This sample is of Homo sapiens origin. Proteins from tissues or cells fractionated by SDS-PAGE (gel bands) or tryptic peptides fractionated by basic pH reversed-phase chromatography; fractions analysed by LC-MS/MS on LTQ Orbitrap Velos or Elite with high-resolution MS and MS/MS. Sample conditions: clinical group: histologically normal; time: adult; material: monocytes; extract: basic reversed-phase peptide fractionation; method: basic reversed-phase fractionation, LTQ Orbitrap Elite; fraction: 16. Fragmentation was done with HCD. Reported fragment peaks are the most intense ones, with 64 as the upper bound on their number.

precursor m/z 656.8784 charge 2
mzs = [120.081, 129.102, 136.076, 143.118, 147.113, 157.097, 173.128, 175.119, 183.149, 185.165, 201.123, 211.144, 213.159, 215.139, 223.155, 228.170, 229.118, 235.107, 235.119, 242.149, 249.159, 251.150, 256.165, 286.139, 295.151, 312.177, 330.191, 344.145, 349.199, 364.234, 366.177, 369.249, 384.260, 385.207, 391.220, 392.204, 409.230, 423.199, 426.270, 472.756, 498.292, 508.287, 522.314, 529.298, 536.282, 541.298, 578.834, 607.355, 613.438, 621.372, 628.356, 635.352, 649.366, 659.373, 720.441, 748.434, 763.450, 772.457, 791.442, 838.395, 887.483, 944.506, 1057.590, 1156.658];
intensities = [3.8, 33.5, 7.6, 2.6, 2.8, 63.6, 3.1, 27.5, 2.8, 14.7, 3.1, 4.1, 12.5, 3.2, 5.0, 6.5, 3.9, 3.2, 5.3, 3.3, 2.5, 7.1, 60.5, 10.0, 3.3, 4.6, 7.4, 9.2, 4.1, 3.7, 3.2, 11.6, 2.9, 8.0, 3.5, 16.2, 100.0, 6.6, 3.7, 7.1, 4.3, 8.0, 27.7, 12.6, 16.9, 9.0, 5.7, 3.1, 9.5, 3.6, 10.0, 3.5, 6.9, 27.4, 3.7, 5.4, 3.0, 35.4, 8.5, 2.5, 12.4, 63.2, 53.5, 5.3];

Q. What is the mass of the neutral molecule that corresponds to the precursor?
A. It is 1311.742 Da, since (m/z − 1.00728) × 2 gives that value.

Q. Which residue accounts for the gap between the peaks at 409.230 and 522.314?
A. The interval measures 113.084 and matches leucine or isoleucine (L/I), residue mass 113.084.

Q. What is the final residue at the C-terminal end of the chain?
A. Arginine (R).

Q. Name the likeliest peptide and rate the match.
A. (carb)-LVLGDLHIPHR (confidence 99%)

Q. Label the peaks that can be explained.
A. 129.10 [a1]; 157.10 [b1]; 175.12 [y1]; 183.15 [int IP-CO]; 185.17 [int VL-CO]; 201.12 [int DL-CO]; 211.14 [int IP]; 213.16 [int VL]; 223.16 [int LH-CO]; 228.17 [a2]; 229.12 [int DL]; 235.12 [int PH]; 251.15 [int LH]; 256.17 [b2]; 286.14 [int LGD]; 295.15 [y2-NH3]; 312.18 [y2]; 330.19 [y5^2]; 364.23 [int LHI]; 366.18 [int DLH]; 369.25 [b3]; 385.21 [int VLGD]; 391.22 [y3-H2O]; 392.20 [y3-NH3]; 409.23 [y3]; 423.20 [int GDLH]; 426.27 [b4]; 472.76 [y8^2]; 522.31 [y4]; 529.30 [y9^2]; 541.30 [b5]; 578.83 [y10^2]; 659.37 [y5]; 763.45 [a7]; 772.46 [y6]; 791.44 [b7]; 887.48 [y7]; 944.51 [y8]; 1057.59 [y9]; 1156.66 [y10]

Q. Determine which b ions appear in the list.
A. b1, b2, b3, b4, b5 and b7.

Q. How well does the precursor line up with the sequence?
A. Taking 656.8779 as the calculated m/z, the error equals +0.8 ppm.

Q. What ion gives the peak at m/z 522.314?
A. The ion at m/z 522.314 is y4, corresponding to the last 4 residues (IPHR), charge 1+.